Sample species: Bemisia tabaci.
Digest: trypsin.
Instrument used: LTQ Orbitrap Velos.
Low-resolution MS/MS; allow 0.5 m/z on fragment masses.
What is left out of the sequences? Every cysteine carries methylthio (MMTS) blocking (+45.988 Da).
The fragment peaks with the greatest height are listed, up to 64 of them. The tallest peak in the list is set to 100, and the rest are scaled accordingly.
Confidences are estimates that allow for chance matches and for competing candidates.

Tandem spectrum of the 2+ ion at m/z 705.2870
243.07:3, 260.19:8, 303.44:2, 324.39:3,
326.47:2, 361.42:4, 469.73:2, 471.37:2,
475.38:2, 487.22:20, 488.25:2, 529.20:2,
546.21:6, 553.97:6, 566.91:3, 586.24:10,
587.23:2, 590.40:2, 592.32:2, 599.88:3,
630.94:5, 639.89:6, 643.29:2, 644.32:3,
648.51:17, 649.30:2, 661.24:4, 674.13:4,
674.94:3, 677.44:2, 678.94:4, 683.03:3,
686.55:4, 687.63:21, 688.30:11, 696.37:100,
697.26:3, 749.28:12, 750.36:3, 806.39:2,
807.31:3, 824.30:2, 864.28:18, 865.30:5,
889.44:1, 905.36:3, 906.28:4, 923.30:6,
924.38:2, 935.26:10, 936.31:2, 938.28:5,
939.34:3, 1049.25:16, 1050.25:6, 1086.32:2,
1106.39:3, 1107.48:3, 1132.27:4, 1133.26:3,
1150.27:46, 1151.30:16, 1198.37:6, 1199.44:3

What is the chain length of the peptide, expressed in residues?
It contains 11 residues.

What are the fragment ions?
696.37 (p-H2O++), 1150.27 (y9), 487.22 (y3), 864.28 (y6), 1151.30 (y9 M+1), 1049.25 (y8), 749.28 (y5), 586.24 (y4), 935.26 (y7), 260.19 (b2), 1050.25 (y8 M+1), 546.21 (b5), 639.89 (y10++), 923.30 (b8), 865.30 (y6 M+1), 906.28 (b8-NH3), 661.24 (b6), 905.36 (b8-H2O), 750.36 (y5 M+1), 644.32 (b6-NH3), 243.07 (b2-NH3), 807.31 (b7-NH3), 529.20 (b5-NH3), 936.31 (y7 M+1), 806.39 (b7-H2O), 587.23 (y4 M+1), 924.38 (b8 M+1), 824.30 (b7), 643.29 (b6-H2O), 488.25 (y3 M+1)

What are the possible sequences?
MQTNADYVYCR
Confidence in the match: 0.99

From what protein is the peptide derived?
Uncharacterized protein (BEMITA_LOCUS3107, A0A9P0F0W8), residues 44 to 54.